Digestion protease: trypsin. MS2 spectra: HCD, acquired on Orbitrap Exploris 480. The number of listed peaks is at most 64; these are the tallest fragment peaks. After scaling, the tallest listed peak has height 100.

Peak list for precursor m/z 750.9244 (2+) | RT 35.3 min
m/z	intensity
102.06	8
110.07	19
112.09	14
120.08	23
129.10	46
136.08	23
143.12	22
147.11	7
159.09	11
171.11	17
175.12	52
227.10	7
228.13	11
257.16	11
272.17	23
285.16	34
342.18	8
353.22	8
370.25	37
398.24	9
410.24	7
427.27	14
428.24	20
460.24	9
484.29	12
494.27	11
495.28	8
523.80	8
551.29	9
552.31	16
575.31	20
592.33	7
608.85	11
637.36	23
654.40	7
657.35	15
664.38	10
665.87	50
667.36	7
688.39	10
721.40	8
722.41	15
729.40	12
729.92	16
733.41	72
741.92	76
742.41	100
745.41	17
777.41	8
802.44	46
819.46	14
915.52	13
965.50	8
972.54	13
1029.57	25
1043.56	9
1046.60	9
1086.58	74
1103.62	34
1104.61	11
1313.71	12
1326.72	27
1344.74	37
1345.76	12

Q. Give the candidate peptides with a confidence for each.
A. GLGGLGGGLGGLFGGRR (very high)

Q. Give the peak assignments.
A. imm. R-NH3 (112.09) | imm. F (120.08) | a2 (143.12) | b2 (171.11) | y1 (175.12) | b3 (228.13) | a4 (257.16) | b4 (285.16) | a5 (370.25) | b5 (398.24) | y8²⁺ (410.24) | y4-NH3 (428.24) | b7-H2O (494.27) | y10²⁺ (495.28) | y11²⁺ (523.80) | b8-H2O (551.29) | y12²⁺ (552.31) | y5-NH3 (575.31) | y5 (592.33) | y13²⁺ (608.85) | y14²⁺ (637.36) | y15-NH3²⁺ (657.35) | b9-H2O (664.38) | y15²⁺ (665.87) | y6-NH3 (688.39) | b10-H2O (721.40) | y16²⁺ (722.41) | parent-H2O²⁺ (741.92) | parent-NH3²⁺ (742.41) | y7-NH3 (745.41) | y8-NH3 (802.44) | y8 (819.46) | y9-NH3 (915.52) | y10-NH3 (972.54) | y11-NH3 (1029.57) | y11 (1046.60) | y12-NH3 (1086.58) | y12 (1103.62) | y15-NH3 (1313.71) | b16 (1326.72)

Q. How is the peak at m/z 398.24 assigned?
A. It is b5 at m/z 398.24: the first 5 residues (GLGGL), charge 1+.

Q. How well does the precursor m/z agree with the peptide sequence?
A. The theoretical m/z is 750.9233, which gives an error of +1.4 ppm.

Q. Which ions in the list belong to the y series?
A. y1, y5, y8, y10, y11, y12, y13, y14, y15 and y16.

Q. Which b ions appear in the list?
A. b2, b3, b4, b5 and b16.